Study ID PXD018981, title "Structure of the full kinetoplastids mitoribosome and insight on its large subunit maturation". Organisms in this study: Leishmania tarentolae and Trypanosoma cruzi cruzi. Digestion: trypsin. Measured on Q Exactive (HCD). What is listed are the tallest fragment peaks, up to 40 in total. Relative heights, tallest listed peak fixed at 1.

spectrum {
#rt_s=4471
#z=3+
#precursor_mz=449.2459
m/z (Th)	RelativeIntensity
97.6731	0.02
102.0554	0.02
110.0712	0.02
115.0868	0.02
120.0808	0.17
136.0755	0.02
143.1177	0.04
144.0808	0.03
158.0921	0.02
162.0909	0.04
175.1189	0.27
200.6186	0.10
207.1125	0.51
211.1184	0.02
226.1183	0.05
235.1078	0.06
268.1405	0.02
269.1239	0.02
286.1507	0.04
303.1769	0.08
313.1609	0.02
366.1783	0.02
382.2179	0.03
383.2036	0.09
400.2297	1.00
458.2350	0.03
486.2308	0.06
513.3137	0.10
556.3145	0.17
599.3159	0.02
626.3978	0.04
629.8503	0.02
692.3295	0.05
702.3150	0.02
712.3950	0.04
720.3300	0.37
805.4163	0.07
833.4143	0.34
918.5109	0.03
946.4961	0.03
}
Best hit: SFAREELLPQR
Estimated confidence: 0.99
Other contenders: nothing close
PTMs: none
Bond coverage: 7 of 10
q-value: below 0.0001
Organism: Leishmania tarentolae
Neutral mass: 1344.716 Da
Peaks accounted for: y1 (175.12), y2 (303.18), y3 (400.23), y3++ (200.62), y4 (513.31), y5 (626.40), y9++ (556.31), y10++ (629.85), b2 (235.11), b6 (720.33), b7 (833.41), b8 (946.50), y1-NH3 (158.09), y2-NH3 (286.15), y3-H2O (382.22), y3-NH3 (383.20), b6-H2O (702.32), a2 (207.11), a7 (805.42), int. PQ (226.12), int. AREE (486.23), immonium E (102.06), immonium F (120.08)